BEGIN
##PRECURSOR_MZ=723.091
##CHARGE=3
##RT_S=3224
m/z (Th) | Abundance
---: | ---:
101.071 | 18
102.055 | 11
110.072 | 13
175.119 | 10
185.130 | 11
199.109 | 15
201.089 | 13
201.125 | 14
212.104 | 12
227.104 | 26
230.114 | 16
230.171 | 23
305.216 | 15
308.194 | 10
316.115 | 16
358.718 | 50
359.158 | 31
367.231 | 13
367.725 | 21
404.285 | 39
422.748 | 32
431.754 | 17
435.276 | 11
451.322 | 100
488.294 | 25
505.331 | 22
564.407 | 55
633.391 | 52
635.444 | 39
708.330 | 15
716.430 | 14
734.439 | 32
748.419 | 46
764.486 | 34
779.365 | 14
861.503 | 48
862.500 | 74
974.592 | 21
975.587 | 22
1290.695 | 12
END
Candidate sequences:
* [+304.2071]-VTQTQLAEDIEALK[+304.2071]: near certain
Chemical formula: C83[13C]14H165N19[15N]4O31; Bond coverage: 11 of 13; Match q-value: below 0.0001; From protein: Transmembrane and coiled-coil domain protein 3 (Tmcc3, Q8R310); Residues: 299-312; Precursor neutral mass: 2166.251 Da
Peak identities:
101.071 → immonium Q
102.055 → immonium E
185.130 → internal LA
201.089 → internal AE
212.104 → internal TQ-H2O
230.114 → internal TQ
305.216 → whole tag
316.115 → internal AED
404.285 → b1
451.322 → y1
488.294 → y6-NH3^2
505.331 → b2
564.407 → y2
633.391 → b3
635.444 → y3
716.430 → b4-H2O
734.439 → b4
764.486 → y4
862.500 → b5
974.592 → y6-H2O
975.587 → b6
1290.695 → b9

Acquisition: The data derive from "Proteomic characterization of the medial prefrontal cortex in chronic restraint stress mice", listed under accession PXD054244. The analysed material came from Mus musculus. Digestion of the proteins employed trypsin. Spectra from Orbitrap Fusion Lumos.